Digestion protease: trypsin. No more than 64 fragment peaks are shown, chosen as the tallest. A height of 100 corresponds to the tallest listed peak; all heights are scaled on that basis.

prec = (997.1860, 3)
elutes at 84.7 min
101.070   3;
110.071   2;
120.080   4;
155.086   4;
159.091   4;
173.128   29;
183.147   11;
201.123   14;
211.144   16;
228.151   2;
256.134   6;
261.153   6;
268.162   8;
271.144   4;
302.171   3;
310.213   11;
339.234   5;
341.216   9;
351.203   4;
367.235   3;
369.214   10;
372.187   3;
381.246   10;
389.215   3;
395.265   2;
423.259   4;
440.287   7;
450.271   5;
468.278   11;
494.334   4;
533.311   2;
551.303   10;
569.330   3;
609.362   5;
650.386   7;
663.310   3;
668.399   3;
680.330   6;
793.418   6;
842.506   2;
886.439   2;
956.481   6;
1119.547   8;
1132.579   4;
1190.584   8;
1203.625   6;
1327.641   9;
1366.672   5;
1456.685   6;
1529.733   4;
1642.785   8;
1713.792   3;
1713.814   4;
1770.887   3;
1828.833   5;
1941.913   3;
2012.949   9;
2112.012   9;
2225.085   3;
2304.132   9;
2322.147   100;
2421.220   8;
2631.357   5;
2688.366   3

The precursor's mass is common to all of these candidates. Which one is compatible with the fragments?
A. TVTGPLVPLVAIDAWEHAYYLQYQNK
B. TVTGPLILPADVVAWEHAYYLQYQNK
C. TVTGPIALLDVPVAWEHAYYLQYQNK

The answer is A.

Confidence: 99%
Explained peaks: imm. Q at 101.070; imm. H at 110.071; imm. W at 159.091; a2 at 173.128; b2 at 201.123; internal PL at 211.144; y2 at 261.153; b3 at 302.171; internal PLV at 310.213; internal GPLV at 367.235; internal TGPL at 369.214; y3-NH3 at 372.187; y3 at 389.215; internal PLVAI at 494.334; b6 at 569.330; internal PLVAID at 609.362; b7-H2O at 650.386; y5-NH3 at 663.310; b7 at 668.399; y5 at 680.330; y6 at 793.418; y7 at 956.481; y8 at 1119.547; y9 at 1190.584; y10 at 1327.641; y11 at 1456.685; y13 at 1713.792; y14 at 1828.833; y15 at 1941.913; y16 at 2012.949; y17 at 2112.012; y18 at 2225.085; y19-H2O at 2304.132; y19 at 2322.147; y20 at 2421.220; y22 at 2631.357; y23 at 2688.366